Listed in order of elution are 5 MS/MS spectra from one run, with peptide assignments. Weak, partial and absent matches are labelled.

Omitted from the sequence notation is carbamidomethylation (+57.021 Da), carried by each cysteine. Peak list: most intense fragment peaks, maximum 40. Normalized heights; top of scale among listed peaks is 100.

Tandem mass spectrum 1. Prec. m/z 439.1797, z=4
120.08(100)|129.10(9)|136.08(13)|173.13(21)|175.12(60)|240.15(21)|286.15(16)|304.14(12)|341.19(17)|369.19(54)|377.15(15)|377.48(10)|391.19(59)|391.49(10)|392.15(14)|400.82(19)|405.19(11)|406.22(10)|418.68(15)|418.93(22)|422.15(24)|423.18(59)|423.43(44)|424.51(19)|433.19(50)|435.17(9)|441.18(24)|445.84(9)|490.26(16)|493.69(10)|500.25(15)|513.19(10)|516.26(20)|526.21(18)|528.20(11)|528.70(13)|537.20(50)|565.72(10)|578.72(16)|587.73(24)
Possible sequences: unknown
Neutral mass: 1752.690 Da

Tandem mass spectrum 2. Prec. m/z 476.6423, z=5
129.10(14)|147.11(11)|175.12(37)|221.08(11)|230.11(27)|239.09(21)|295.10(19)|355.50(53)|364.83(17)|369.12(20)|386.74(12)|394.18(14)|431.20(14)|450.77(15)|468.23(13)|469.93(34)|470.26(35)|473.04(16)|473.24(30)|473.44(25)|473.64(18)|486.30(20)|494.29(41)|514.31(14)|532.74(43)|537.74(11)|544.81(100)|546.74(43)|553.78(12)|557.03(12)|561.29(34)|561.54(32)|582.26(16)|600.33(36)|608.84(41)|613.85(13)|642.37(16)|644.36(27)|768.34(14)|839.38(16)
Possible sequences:
  HWREW[+15.9949]GSHAQTSQIQSIRR, 10%
  HW[+15.9949]REWGSHAQTSQIQSIRR, 10%
  HWREWGSH[+15.9949]AQTSQIQSIRR, 5%
  H[+15.9949]WREWGSHAQTSQIQSIRR, 5%
  something else, 70%
Neutral mass: 2378.175 Da
Ion assignments, assuming the first: y1 (175.12), y6^2 (386.74), y7^2 (450.77), y8^2 (494.29), y9^2 (544.81), y10^2 (608.84), y11^2 (644.36), b8^2 (546.74), b8^3 (364.83), b9^2 (582.26), b10^3 (431.20), y4-17 (514.31), y5-17 (642.37), y10-17^2 (600.33), b8-18^2 (537.74), parent-18^5 (473.04), parent-17^5 (473.24), QT internal (230.11), parent-17^5 iso1 (473.44), parent-17^5 iso2 (473.64)

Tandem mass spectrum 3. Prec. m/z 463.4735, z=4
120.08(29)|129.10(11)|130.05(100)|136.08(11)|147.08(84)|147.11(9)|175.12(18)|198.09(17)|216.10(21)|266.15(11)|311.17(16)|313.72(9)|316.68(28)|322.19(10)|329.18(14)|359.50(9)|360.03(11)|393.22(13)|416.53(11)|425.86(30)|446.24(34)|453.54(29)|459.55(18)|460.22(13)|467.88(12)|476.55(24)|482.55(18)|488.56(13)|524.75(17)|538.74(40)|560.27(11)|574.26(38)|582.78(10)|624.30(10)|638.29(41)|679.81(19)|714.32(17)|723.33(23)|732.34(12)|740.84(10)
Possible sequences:
  HWREWGSHAQTSQIQ, 75%
  something else, 25%
Neutral mass: 1849.865 Da
Ion assignments: y1 (147.08), b8^2 (538.74), b8^3 (359.50), b9^2 (574.26), b10^2 (638.29), b10^3 (425.86), b11^3 (459.55), b12^2 (732.34), b12^3 (488.56), y1-17 (130.05), b11-18^2 (679.81), b12-18^2 (723.33), SQ-18 internal (198.09), SQ internal (216.10), SQI-18 internal (311.17), SQI internal (329.18)

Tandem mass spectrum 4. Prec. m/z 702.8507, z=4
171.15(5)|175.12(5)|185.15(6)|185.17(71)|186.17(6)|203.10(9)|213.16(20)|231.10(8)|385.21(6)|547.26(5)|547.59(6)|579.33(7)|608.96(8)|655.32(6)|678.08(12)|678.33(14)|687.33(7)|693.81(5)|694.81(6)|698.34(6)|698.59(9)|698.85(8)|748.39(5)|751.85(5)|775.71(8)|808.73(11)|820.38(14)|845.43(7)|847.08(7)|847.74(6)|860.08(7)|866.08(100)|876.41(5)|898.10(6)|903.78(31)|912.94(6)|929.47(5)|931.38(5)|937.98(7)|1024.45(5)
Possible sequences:
  VLGDVIEVHGKHEERQDEHGFISR with a sodium ion in place of a proton (+21.982 Da); the site is not settled, 90%
Protein's organism: Bos taurus; Neutral mass: 2807.374 Da
Ion assignments: y5 (579.33), y7 (845.43), y11^2 (687.33), y12^2 (751.85), y13^2 (820.38), y13^3 (547.26), y15^2 (912.94), y15^3 (608.96), y19^3 (775.71), y20^3 (808.73), y21^3 (847.08), y22^3 (866.08), y23^3 (903.78), y23^4 (678.08), b2 (213.16), b4 (385.21), b7 (748.39), b17^3 (655.32), b18^3 (698.34), y11-18^2 (678.33), parent-17^4 (698.59), y13^3 iso1 (547.59), parent-17^4 iso1 (698.85)

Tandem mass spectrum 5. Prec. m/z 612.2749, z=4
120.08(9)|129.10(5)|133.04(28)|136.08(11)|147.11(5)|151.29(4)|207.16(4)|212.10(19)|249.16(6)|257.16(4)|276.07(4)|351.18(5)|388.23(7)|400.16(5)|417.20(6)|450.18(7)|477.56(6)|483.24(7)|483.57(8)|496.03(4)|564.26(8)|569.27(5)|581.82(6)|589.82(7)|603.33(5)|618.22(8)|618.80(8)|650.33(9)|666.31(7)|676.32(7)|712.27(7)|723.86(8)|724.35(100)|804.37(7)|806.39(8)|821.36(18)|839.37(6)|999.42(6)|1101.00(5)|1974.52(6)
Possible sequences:
  RMEFTSSCPNVSERN[+0.9840]FDNVR, 85%
  something else, 15%
Mods: deamidation on N15; Theoretical neutral mass: 2445.0801 Da; Protein's organism: Bos taurus; Neutral mass: 2445.070 Da
Ion assignments: y3 (388.23), y5 (650.33), y9^2 (569.27), y10^2 (618.80), y12^2 (724.35), y12^3 (483.24), y13^2 (804.37), b3 (417.20), b4 (564.26), b7 (839.37), b8 (999.42), y2-17 (257.16), b3-17 (400.16), b7-18 (821.36), PN internal (212.10), imm F (120.08), imm C(cam) (133.04), y12^3 iso1 (483.57)

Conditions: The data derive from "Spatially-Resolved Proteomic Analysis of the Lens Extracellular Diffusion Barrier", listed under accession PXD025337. The sample derives from Bos taurus. Cleavage enzyme: trypsin. The instrument was Q Exactive Plus, and the fragmentation method was HCD.